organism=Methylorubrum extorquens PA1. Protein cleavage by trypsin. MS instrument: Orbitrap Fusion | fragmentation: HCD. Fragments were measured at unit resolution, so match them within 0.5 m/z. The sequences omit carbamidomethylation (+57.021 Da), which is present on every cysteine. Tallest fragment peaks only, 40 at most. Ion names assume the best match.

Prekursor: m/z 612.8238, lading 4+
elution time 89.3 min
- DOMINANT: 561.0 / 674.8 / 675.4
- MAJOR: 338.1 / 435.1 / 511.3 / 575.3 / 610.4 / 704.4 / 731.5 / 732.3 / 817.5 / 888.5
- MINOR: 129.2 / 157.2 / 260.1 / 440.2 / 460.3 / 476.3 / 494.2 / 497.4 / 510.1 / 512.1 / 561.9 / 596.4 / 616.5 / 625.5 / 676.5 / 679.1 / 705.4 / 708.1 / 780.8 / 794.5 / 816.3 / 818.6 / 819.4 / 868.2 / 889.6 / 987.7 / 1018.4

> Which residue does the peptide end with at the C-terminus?
Lysine, K.

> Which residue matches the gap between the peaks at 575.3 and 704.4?
The two peaks differ by 129.1; this matches glutamate (E), residue mass 129.0.

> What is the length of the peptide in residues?
The peptide has 22 residues.

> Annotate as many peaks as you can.
260.1 -> y2; 440.2 -> b7++; 460.3 -> y4; 511.3 -> b9++; 561.0 -> b10++; 575.3 -> y5; 610.4 -> b11++; 625.5 -> b17+++; 674.8 -> b12++; 704.4 -> y6; 731.5 -> b13++; 780.8 -> b14++; 817.5 -> y7; 818.6 -> y7 M+1; 888.5 -> y8; 889.6 -> y8 M+1; 987.7 -> y9

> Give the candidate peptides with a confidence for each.
1. RDDNQLHAAVVELVALEDAEIK [almost certain, 99%]